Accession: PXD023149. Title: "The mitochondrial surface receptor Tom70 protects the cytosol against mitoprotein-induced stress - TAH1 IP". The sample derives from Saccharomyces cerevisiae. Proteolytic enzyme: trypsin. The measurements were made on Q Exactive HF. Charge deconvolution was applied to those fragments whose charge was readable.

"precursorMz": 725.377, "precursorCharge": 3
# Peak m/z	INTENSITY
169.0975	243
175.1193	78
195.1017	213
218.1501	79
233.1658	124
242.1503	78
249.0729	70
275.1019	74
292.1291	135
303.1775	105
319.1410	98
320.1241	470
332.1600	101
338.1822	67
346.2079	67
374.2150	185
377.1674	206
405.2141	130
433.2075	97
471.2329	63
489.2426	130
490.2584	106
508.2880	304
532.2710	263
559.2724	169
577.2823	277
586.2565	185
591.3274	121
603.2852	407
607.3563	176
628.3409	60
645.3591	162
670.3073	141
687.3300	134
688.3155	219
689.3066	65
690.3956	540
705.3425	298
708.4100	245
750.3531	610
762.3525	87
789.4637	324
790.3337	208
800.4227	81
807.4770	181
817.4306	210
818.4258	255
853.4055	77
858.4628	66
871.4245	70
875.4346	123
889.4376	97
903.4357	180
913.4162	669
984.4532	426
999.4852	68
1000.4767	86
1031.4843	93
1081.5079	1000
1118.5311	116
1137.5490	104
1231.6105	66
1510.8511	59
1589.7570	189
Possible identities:
#1 GTKVTHAVVTVPAYFNDAQR	0.90
Modified residues: none
Molecular formula: C97H152N28O29
Intensity explained: 33%
Backbone bonds with an ion: 9 of 19
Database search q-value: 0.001
Protein match: Endoplasmic reticulum chaperone BiP (KAR2, P16474)
Protein positions: 182-201
Precursor neutral mass: 2173.109 Da
Termini: one end was not made by the enzyme
Fragment ions: 175.1193 [y1]; 303.1775 [y2]; 332.1600 [int. PAY]; 338.1822 [int. VTH]; 374.2150 [y3]; 471.2329 [y4-H2O]; 489.2426 [y4]; 586.2565 [y5-NH3]; 603.2852 [y5]; 750.3531 [y6]; 913.4162 [y7]; 984.4532 [y8]; 1081.5079 [y9]